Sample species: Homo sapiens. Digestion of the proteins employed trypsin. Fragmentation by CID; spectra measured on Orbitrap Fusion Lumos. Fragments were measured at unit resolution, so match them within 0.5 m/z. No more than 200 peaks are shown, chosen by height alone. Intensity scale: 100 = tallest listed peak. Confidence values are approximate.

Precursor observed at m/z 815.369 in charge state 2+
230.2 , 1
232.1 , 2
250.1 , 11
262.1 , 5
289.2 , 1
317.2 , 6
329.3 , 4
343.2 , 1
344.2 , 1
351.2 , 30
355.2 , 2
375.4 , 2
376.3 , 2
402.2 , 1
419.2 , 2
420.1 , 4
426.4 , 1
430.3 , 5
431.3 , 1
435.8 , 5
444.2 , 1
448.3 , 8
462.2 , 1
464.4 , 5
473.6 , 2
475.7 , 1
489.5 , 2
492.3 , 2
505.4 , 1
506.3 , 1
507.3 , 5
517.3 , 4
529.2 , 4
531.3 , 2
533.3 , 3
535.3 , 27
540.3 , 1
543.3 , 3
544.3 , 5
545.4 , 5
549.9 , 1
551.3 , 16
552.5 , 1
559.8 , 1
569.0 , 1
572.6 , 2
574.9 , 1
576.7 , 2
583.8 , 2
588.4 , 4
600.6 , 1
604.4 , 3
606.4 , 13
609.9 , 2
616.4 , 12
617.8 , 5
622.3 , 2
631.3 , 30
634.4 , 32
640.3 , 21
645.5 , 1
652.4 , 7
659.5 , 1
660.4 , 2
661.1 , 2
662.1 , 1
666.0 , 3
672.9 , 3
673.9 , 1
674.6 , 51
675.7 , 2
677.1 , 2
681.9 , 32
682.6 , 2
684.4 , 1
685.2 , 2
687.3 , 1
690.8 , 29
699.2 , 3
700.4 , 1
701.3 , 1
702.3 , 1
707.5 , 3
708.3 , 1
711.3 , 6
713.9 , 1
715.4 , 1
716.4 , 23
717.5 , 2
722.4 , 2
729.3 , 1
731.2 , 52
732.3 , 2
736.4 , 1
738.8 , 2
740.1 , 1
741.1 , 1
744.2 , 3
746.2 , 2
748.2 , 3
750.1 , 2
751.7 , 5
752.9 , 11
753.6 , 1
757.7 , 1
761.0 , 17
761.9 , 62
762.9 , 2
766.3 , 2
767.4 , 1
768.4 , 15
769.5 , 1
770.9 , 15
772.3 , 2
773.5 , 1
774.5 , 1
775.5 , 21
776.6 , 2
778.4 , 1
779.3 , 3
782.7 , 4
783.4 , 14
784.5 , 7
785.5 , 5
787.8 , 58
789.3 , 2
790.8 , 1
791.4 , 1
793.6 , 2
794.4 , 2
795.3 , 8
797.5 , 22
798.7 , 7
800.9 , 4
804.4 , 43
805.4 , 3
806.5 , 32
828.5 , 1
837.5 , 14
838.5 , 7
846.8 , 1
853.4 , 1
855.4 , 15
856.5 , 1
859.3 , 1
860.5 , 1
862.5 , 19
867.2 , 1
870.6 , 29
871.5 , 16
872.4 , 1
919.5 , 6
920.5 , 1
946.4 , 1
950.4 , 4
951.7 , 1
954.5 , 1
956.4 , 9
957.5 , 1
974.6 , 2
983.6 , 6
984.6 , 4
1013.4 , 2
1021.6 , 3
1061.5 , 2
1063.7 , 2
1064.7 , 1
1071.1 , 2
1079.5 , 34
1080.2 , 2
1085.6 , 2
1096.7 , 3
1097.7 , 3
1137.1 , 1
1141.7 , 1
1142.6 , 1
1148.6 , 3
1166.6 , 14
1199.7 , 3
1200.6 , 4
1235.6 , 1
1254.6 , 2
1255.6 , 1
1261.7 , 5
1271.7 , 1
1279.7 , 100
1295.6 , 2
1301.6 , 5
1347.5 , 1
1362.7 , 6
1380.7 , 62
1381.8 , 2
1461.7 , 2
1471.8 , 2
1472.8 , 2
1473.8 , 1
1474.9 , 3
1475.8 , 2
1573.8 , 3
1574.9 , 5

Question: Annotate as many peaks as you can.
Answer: {"250.1": "y2", "329.3": "b1", "351.2": "y3", "464.4": "y4", "517.3": "a3", "533.3": "y5-H2O", "545.4": "b3", "551.3": "y5", "674.6": "b4", "675.7": "b4 isotope", "711.3": "y6", "768.4": "y7", "769.5": "y7 isotope", "775.5": "b5", "776.6": "b5 isotope", "806.5": "precursor-H2O++", "855.4": "y8", "856.5": "y8 isotope", "862.5": "b6", "919.5": "b7", "920.5": "b7 isotope", "956.4": "y9", "957.5": "y9 isotope", "1079.5": "b8", "1085.6": "y10", "1148.6": "b9-H2O", "1166.6": "b9", "1200.6": "y11", "1261.7": "b10-H2O", "1279.7": "b10", "1301.6": "y12", "1362.7": "b11-H2O", "1380.7": "b11", "1381.8": "b11 isotope"}

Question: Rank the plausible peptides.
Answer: {"(tmt)-VTDETSGC(cam)SLTC(cam)A": "confident, 99%"}